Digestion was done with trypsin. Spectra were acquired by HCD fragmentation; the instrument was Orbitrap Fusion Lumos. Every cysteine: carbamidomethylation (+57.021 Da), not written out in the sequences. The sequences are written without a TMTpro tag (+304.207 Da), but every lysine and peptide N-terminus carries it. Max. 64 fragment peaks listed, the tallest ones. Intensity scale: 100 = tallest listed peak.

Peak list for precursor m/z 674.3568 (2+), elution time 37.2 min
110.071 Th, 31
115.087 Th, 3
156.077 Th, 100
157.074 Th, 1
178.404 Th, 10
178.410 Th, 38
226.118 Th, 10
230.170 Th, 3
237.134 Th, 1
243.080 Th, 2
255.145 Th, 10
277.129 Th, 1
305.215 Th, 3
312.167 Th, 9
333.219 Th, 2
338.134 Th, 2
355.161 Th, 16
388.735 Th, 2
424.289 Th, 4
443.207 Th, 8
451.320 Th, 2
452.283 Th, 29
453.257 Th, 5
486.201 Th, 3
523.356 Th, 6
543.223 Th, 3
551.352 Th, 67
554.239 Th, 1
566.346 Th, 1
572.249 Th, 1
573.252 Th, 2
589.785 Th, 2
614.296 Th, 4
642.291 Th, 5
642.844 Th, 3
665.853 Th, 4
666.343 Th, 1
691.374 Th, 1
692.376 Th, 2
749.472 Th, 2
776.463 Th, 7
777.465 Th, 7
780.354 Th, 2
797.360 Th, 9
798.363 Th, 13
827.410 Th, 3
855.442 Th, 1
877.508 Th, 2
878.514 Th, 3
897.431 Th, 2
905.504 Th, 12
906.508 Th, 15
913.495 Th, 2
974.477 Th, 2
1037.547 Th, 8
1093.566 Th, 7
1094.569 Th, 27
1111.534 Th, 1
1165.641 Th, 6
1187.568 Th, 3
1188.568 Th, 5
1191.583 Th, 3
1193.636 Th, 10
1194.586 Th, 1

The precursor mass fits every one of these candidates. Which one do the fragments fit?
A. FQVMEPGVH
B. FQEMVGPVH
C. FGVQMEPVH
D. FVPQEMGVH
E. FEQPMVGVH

Answer: D
Matching the b and y ions to the spectrum gives 5 for A, 4 for B, 4 for C, 11 for D and 5 for E.

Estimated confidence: almost certain
Peak labels:
156.077	y1
255.145	y2
312.167	y3
443.207	y4
572.249	y5
797.360	y7
452.283	b1
551.352	b2
776.463	b4
905.504	b5
1093.566	b7
237.134	y2-H2O
554.239	y5-H2O
424.289	a1
523.356	a2
877.508	a5
226.118	internal-PQ
355.161	internal-PQE
486.201	internal-PQEM
543.223	internal-PQEMG
642.291	internal-PQEMGV
110.071	imm(H)
305.215	intact tag